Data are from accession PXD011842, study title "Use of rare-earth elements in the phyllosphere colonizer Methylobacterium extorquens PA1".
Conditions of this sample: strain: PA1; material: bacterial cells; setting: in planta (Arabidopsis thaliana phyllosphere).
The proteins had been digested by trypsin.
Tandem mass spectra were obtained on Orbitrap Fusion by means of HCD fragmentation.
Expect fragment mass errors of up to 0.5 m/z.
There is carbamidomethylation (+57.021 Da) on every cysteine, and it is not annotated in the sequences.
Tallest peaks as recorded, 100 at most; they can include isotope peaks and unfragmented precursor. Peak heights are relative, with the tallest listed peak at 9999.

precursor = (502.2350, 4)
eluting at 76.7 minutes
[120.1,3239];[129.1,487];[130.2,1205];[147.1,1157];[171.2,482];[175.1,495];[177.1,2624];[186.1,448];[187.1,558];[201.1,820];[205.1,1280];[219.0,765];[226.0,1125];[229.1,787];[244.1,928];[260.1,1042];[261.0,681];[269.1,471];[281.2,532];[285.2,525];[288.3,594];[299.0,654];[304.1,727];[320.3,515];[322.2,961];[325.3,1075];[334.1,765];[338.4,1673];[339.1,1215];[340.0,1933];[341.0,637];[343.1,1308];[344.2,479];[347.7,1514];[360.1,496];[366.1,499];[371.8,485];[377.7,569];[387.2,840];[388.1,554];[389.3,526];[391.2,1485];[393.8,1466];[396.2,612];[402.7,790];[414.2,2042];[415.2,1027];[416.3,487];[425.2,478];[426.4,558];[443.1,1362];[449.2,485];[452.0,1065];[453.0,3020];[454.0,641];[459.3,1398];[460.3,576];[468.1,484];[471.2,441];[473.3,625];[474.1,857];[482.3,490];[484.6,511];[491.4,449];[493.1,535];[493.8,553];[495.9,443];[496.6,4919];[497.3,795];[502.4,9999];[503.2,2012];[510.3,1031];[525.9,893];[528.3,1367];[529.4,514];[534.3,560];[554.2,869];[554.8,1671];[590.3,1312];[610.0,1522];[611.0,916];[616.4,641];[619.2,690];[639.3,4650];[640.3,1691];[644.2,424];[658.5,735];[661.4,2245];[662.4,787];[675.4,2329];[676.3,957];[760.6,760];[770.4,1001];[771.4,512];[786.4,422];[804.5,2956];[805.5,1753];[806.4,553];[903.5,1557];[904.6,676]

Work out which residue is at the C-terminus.
It is lysine (K).

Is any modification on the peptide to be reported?
No, none to report.

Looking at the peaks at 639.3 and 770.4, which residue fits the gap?
Peak-to-peak difference 131.1; matches methionine (M), residue mass 131.0.

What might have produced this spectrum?
1. DSHLGEMEGFVEFHMLK (confidence 99%)

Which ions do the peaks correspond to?
120.1 F immonium
147.1 y1
260.1 y2
320.3 b6^2
338.4 y5^2
340.0 b3
391.2 y3
510.3 b5 or y4-H2O
525.9 y8^2
528.3 y4
529.4 y4+i
639.3 b6
640.3 b6+i
675.4 y5
676.3 y5+i
770.4 b7
771.4 b7+i
804.5 y6
805.5 y6+i
903.5 y7
904.6 y7+i

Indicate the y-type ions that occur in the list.
y1, y2, y3, y4, y5, y6, y7 and y8.